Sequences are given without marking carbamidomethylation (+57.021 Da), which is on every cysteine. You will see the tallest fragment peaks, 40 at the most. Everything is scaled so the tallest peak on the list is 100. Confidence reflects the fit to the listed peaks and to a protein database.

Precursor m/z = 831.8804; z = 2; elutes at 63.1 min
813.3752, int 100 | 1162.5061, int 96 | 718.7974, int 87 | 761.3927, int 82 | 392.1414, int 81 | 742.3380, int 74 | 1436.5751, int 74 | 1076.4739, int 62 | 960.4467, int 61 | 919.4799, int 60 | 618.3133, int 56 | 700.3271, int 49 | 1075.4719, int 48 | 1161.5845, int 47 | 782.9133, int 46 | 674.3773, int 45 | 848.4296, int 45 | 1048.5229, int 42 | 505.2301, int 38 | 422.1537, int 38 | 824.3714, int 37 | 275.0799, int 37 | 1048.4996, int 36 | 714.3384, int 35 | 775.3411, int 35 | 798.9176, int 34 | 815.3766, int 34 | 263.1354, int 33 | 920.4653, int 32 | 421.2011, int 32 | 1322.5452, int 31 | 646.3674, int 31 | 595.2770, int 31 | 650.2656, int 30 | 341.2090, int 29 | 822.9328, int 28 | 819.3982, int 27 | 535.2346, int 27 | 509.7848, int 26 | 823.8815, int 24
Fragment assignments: y7 at 813.3752, y10 at 1162.5061, y12^2 at 718.7974, y6 at 742.3380, y12 at 1436.5751, y9 isotope at 1076.4739, y8 at 960.4467, y9 at 1075.4719, y13^2 at 775.3411, y11 at 1322.5452, y5 at 595.2770
Putative peptide: LLNCSDFAFTDMTK
Posterior probability: 0.99
Lower-ranked matches: none in contention
Mods: only the fixed ones; Calculated mass: 1661.7429 Da; Precursor mass error: +2.0 ppm; Matched intensity: 38%; Bond coverage: 9 of 13; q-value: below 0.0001; Measured neutral mass: 1661.746 Da; Order not shown by the fragments: T10-K14

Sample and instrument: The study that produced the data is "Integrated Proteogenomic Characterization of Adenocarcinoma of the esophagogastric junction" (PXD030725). The specimen is from Homo sapiens. Experimental condition: material: esophagogastric junction tissue. Protease for the digest: trypsin. Spectra from autoflex.